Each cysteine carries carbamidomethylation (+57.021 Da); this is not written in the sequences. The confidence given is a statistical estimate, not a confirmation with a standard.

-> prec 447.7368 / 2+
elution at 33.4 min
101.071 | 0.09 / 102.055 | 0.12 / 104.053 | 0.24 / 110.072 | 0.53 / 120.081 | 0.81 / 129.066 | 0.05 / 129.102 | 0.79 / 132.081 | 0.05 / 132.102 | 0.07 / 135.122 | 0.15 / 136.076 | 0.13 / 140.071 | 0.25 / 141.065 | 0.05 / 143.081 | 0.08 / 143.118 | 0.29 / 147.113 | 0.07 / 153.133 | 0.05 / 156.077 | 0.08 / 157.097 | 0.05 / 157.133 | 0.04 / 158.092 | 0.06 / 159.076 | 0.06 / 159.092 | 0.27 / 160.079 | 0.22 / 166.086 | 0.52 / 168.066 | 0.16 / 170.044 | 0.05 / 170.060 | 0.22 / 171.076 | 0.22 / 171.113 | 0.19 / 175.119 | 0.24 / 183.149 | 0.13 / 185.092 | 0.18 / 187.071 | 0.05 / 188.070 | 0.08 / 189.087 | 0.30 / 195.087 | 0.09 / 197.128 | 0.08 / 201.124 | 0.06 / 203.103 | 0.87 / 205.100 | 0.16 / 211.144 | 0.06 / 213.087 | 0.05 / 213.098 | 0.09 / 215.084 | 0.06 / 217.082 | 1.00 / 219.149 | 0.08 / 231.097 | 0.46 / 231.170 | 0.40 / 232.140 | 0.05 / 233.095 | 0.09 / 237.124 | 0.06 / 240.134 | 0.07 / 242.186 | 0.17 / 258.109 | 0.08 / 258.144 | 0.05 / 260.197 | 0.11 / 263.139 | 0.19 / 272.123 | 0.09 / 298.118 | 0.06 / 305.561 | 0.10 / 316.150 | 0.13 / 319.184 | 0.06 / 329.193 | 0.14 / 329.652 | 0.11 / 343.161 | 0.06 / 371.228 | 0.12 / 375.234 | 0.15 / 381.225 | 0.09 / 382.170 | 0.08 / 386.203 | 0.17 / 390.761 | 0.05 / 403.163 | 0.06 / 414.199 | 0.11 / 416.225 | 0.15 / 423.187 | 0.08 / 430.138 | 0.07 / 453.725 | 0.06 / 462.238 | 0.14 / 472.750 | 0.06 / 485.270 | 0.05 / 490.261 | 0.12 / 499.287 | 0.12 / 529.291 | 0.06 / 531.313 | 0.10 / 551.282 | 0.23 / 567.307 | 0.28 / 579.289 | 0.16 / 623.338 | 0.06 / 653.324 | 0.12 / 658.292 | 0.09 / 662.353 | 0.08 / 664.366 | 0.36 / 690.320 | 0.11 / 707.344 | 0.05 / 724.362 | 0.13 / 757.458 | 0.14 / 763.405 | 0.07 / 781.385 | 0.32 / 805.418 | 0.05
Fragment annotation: y1 (175.119); y3 (375.234); y4 (490.261); y5 (653.324); y6 (724.362); y7 (781.385); b2 (171.113); y1-NH3 (158.092); y4-NH3++ (237.124); a2 (143.118); imm(Y) (136.076)
Possible peptides: {"LGAYDSIR": 0.90}
Modified residues: none
Bond coverage: 6 of 7
From protein: Laminin subunit beta-2 (Lamb2, Q61292)
Species: Mus musculus

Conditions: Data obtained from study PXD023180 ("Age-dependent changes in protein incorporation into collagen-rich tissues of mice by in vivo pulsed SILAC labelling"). Sampled organism(s): Mus musculus. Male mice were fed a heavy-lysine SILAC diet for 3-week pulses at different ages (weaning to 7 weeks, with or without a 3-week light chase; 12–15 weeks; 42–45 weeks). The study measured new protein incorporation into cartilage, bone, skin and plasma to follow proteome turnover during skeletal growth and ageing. Experimental condition: treatment: pulsed SILAC heavy lysine diet. Digestion of the proteins employed trypsin. The experiment used HCD for fragmentation.